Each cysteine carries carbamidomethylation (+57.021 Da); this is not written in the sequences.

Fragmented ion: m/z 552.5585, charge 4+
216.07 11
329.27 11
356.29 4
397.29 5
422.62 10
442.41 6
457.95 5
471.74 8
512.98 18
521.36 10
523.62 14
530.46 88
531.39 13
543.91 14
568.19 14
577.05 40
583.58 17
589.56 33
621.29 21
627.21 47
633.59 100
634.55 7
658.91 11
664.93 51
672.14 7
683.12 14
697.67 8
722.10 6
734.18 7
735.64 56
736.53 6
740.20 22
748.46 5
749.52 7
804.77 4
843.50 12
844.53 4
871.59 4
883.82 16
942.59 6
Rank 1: TNIIGTENVLQSAIHQNVKK
Chance of being right: 0.90
Molecular formula: C95H163N29O31
Theoretical neutral mass: 2206.2070 Da
Mass error: -0.9 ppm
Backbone bonds with an ion: 9 of 19
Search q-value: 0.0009
Species: Staphylococcus aureus
Residues whose order the peaks leave open: T1-N2, G5-T6, S12-K20
Identified fragments: 216.07: b2, 329.27: b3, 356.29: y3-H2O, 422.62: y11(3+) or b8(2+), 442.41: b4, 512.98: y9(2+), 577.05: y10(2+), 583.58: b11-H2O(2+) or y16-H2O(3+), 589.56: y16(3+), 627.21: y17(3+) or b12-H2O(2+), 633.59: y11(2+), 664.93: y18(3+), 683.12: y12(2+), 735.64: y6-H2O, 740.20: y13(2+), 804.77: y14(2+), 843.50: b8, 844.53: b8+i, 883.82: y16(2+), 942.59: b9

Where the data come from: Biological source: Staphylococcus aureus subsp. aureus str. Newman. Sample conditions: strain: Newman; material: cells; medium: chemically defined medium without methionine; treatment: methionine addition after methionine deprivation; dose: 10 mM methionine. Proteins were subjected to digestion with trypsin. Fragments were measured at unit resolution, so match them within 0.5 m/z.